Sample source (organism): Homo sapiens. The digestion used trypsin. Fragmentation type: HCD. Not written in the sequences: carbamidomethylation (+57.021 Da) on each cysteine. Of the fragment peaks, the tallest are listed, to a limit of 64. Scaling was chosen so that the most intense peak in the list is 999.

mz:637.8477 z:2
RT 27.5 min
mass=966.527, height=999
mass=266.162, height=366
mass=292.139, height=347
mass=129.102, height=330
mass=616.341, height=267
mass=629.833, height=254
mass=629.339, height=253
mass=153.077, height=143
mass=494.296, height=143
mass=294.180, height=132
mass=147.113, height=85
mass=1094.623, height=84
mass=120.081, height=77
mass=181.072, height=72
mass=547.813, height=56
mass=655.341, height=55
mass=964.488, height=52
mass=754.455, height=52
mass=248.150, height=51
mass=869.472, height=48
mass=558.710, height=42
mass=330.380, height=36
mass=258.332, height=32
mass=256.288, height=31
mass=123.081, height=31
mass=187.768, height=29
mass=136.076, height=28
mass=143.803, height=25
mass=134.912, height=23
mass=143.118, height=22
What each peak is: 147.113 = y1+, 294.180 = y2+, 494.296 = y4+, 754.455 = y6+, 869.472 = y7+, 966.527 = y8+, 1094.623 = y9+, 547.813 = y9++, 181.072 = b1+, 129.102 = y1-H2O+, 292.139 = b2-NH3+, 964.488 = b8-NH3+, 153.077 = a1+, 629.339 = parent-NH3++, 120.081 = imm. F
Peptide: [+43.0058]-HKPDFISLFK, 99%
Modifications: carbamylation on the N-terminus | Monoisotopic mass: 1273.6819 Da | Error: -0.8 ppm | Share of listed intensity explained: 69% | Cleavages seen: 7 of 9 | Protein match: Nuclear pore complex protein Nup205 (NUP205, Q92621) | Species: Homo sapiens